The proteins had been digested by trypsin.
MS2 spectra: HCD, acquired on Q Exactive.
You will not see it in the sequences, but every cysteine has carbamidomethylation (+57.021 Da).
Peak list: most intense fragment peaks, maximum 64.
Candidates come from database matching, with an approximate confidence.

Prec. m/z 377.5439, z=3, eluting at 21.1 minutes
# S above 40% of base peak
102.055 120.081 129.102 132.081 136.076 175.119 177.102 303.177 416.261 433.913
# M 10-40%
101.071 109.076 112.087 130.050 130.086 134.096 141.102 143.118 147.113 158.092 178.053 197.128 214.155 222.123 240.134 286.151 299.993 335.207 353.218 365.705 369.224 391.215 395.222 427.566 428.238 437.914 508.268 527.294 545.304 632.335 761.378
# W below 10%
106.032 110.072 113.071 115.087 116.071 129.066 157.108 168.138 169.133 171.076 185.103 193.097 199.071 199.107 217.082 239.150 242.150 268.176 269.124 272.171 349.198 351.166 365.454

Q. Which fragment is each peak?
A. [(175.119, "y1 +R"), (303.177, "y2 +Q"), (416.261, "y3 +L"), (545.304, "y4 +E"), (632.335, "y5 +S"), (761.378, "y6 +E"), (157.108, "y1-H2O"), (158.092, "y1-NH3"), (286.151, "y2-NH3"), (527.294, "y4-H2O"), (239.150, "b2-H2O"), (240.134, "b2-NH3"), (120.081, "b2-H2O++"), (353.218, "b3-NH3"), (101.071, "a1"), (102.055, "imm. E"), (112.087, "imm. R-NH3")]

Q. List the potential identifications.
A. QKIESELQR
Match probability: 99%
Alternative assignments: nothing close

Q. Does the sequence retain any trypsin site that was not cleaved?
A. Cleavage did not occur after K2; the total is 1.

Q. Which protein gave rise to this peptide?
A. 14_3_3 domain-containing protein (A0A1I8IT57), residues 98 to 106 (not unique: other genes encoding it, 2).